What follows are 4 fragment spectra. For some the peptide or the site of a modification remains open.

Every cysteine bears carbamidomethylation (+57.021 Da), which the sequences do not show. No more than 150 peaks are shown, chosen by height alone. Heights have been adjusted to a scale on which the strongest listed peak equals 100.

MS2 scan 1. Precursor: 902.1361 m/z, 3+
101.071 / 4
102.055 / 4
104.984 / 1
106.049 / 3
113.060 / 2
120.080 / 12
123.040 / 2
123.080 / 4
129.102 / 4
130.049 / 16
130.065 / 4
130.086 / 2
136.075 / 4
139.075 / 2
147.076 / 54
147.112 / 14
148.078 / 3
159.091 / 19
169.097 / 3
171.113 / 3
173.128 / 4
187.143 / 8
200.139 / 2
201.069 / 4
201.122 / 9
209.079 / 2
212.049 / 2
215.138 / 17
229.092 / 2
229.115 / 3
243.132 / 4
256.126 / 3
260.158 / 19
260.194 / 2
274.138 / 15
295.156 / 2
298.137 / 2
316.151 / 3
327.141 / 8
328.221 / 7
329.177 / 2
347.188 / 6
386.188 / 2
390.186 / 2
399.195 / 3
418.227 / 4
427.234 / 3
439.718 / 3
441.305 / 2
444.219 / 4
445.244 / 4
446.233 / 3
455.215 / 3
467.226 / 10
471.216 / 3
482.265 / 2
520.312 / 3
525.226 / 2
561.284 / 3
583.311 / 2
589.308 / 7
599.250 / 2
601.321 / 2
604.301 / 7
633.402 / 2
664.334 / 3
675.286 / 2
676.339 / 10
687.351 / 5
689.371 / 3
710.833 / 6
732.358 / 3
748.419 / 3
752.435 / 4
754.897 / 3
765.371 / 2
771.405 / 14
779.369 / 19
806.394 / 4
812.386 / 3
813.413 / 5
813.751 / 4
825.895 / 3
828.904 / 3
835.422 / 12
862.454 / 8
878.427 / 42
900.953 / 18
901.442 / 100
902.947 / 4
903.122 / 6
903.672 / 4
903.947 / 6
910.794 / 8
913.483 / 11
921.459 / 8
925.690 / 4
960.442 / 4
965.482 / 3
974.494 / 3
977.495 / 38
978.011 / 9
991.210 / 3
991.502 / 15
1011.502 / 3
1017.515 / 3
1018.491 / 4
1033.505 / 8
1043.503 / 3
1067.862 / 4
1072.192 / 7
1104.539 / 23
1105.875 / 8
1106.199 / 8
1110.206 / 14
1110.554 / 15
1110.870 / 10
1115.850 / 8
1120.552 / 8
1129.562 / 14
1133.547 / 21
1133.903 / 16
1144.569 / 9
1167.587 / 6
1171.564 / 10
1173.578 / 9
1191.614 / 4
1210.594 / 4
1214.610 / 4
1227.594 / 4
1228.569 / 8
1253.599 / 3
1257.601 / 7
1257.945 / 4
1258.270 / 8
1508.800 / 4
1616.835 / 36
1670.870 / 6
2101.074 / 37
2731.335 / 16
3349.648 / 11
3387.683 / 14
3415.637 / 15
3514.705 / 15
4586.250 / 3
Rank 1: TLLLCSPQPDGKVVYTSLQWASLQ
Match confidence: 90%
Competing matches: none in contention
Neutral mass: 2703.386 Da
Order not fixed by the main ion series: T1-L2, S6-Q8, P9-V14, T16-L18
Peak identities: 147.076 y1, 260.158 y2, 347.188 y3, 418.227 y4, 604.301 y5, 732.358 y6, 1033.505 y9, 215.138 b2, 328.221 b3, 441.305 b4, 601.321 b5, 913.483 b8, 1508.800 b14, 754.897 b14(2+), 2101.074 b19, 130.049 y1-NH3, 243.132 y2-NH3, 329.177 y3-H2O, 583.311 b5-H2O, 921.459 b17-H2O(2+), 978.011 b18-H2O(2+), 1214.610 b22-NH3(2+), 187.143 a2, 101.071 immonium Q, 136.075 immonium Y, 159.091 immonium W, 148.078 y1 M+1

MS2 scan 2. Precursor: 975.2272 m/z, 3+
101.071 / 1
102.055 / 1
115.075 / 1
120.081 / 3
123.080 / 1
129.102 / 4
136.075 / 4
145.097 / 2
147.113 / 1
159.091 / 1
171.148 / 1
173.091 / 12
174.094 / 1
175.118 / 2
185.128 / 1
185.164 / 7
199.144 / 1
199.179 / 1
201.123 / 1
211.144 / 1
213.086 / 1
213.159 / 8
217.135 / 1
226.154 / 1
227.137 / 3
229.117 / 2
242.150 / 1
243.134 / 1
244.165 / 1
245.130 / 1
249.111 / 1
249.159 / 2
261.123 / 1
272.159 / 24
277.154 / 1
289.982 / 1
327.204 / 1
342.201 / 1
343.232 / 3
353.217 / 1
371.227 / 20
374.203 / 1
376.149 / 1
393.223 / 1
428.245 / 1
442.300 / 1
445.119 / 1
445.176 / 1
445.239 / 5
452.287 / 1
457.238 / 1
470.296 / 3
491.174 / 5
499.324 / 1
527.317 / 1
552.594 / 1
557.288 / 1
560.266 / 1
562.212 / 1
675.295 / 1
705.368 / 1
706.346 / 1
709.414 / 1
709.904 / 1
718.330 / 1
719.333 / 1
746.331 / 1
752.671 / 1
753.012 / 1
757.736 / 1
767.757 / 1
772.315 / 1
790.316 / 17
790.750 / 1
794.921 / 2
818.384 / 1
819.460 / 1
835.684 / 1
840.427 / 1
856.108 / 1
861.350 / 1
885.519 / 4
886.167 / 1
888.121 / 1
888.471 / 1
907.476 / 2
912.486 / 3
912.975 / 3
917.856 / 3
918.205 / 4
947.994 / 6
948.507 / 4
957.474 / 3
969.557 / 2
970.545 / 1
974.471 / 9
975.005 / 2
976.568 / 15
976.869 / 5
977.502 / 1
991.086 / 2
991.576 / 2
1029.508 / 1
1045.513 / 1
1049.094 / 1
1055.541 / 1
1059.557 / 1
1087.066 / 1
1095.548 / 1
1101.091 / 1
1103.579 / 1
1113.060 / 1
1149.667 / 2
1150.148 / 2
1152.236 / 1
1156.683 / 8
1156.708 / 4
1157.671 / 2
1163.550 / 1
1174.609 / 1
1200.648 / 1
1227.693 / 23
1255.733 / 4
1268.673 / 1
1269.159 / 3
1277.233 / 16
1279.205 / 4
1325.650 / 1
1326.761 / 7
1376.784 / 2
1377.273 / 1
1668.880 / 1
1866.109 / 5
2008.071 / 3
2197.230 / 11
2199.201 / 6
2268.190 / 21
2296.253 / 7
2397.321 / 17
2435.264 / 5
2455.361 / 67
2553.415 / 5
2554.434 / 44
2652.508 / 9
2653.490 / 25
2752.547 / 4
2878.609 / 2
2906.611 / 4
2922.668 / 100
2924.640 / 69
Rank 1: SLAVLEGASLVVGKDGFIKAIGPADVIQR
Match confidence: 60%
Competing matches: none in contention
Neutral mass: 2922.660 Da
Peak identities: 175.118 y1, 2553.415 y25, 1277.233 y25(2+), 2652.508 y26, 1326.761 y26(2+), 201.123 b2, 272.159 b3, 371.227 b4, 342.201 y6-H2O(2+), 1149.667 y11-H2O, 353.217 b4-H2O, 244.165 a3, 343.232 a4, 969.557 prec-NH3(3+), 101.071 immonium Q, 102.055 immonium E, 120.081 immonium F, 2653.490 y26 M+1

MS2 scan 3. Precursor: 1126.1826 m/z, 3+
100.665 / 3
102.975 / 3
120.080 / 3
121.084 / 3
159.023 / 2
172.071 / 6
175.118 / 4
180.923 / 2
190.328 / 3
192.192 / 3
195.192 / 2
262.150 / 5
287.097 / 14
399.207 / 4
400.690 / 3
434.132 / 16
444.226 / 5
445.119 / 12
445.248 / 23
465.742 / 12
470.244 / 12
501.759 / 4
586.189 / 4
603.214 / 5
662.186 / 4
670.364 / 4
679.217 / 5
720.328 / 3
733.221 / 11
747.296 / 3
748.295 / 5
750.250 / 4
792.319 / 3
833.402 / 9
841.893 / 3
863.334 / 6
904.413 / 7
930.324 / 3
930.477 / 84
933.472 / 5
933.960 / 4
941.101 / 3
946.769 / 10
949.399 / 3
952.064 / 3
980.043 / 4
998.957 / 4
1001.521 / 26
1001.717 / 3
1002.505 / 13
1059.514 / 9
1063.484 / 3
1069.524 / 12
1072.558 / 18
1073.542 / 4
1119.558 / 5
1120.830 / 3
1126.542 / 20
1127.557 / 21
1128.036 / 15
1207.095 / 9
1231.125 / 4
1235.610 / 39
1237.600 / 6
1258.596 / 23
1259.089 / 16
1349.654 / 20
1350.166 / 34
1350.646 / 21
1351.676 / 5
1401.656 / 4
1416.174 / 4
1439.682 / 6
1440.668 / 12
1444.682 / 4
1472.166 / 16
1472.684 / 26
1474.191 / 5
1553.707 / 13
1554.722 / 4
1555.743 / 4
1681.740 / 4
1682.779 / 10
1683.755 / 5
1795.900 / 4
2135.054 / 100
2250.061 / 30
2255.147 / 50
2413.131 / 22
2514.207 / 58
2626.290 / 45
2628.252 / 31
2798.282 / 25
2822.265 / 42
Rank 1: NGDM[Oxidation]GGMALTYDPTAALQNGFYAAPYSIAHSR
Match confidence: 95%
Competing matches: none in contention
Source protein: RNA-binding motif, single-stranded-interacting protein 2 (Rbms2, Q8VC70)
Protein positions: 243-274
Neutral mass: 3375.526 Da
Order not fixed by the main ion series: N1-G2, G5-M7, P13-A15, A16-N19, G20-F21, P25-Y26, S27-I28
Peak identities: 175.118 y1, 262.150 y2, 399.207 y3, 470.244 y4, 670.364 y6, 930.477 y8, 465.742 y8(2+), 1001.521 y9, 1072.558 y10, 1235.610 y11, 1439.682 y13, 933.472 y17(2+), 2135.054 y20, 2250.061 y21, 2413.131 y22, 1207.095 y22(2+), 2514.207 y23, 1349.654 y25(2+), 172.071 b2, 287.097 b3, 434.132 b4, 679.217 b7, 750.250 b8, 863.334 b9, 1059.514 y20-NH3(2+), 662.186 b7-NH3, 733.221 b8-NH3, 120.080 immonium F, 1350.166 y25(2+) M+1

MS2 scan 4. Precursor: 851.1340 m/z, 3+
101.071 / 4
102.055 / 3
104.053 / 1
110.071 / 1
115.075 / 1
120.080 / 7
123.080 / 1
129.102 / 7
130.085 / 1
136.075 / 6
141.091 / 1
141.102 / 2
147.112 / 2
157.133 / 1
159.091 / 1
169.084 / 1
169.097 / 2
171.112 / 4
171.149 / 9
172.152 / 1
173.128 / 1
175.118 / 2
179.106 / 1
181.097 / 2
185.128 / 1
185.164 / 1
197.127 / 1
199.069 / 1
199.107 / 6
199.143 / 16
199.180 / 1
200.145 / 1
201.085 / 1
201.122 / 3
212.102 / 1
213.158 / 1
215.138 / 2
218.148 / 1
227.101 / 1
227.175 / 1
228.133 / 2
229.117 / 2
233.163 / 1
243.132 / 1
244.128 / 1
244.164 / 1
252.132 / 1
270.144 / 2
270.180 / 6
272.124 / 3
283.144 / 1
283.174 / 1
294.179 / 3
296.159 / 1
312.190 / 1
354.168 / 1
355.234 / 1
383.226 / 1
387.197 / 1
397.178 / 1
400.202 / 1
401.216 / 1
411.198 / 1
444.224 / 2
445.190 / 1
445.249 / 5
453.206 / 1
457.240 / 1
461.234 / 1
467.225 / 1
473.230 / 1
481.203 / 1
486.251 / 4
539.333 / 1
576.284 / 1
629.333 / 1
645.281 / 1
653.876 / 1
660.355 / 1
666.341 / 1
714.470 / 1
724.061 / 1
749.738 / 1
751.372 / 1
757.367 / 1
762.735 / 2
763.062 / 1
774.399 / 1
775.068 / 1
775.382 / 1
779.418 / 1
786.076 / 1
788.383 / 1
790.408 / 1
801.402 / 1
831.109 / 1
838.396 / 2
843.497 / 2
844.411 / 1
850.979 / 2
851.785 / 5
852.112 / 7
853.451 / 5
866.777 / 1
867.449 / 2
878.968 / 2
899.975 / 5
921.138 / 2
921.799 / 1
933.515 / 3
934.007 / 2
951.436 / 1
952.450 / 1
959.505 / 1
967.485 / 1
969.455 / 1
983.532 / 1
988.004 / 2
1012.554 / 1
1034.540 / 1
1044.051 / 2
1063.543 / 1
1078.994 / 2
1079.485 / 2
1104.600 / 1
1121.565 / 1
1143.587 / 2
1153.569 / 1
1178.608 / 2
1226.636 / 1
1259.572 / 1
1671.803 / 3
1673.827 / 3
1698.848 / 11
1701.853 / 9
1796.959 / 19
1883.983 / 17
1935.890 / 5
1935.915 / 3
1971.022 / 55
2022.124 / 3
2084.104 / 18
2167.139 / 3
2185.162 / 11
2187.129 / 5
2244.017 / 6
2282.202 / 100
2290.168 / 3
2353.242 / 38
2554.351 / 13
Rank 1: VVAPTISSPVCQEQLVEAGRLVAK
Match confidence: 90%
Competing matches: none in contention
Neutral mass: 2550.380 Da
Order not fixed by the main ion series: P9-V16, E17-V22
Peak identities: 147.112 y1, 218.148 y2, 843.497 y8, 1796.959 y16, 1883.983 y17, 1971.022 y18, 2084.104 y19, 2185.162 y20, 2282.202 y21, 2353.242 y22, 199.143 b2, 270.180 b3, 129.102 y1-H2O, 130.085 y1-NH3, 201.122 y2-NH3, 2167.139 y20-H2O, 171.149 a2, 141.102 int. AP-CO, 169.097 int. AP, 171.112 int. VA, 181.097 int. PT-H2O, 185.164 int. LV-CO, 197.127 int. PV, 199.107 int. PT, 201.085 int. EA, 213.158 int. LV, 215.138 int. TI, 229.117 int. VE, 252.132 int. APT-H2O, 270.144 int. APT, 272.124 int. SSP, 294.179 int. PTI-H2O, 312.190 int. PTI, 383.226 int. APTI, 486.251 int. PTISS, 101.071 immonium Q, 102.055 immonium E, 172.152 a2 M+1, 200.145 b2 M+1

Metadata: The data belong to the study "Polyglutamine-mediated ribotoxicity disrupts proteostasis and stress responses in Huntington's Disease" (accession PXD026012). Species in the dataset: Homo sapiens and Mus musculus. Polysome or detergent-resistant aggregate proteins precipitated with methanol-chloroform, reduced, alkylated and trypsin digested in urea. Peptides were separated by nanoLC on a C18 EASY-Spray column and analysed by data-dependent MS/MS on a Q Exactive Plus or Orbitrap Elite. The enzyme used for digestion was trypsin. These are deconvoluted peaks, so an ion of higher charge, the precursor included, can appear at its 1+ m/z.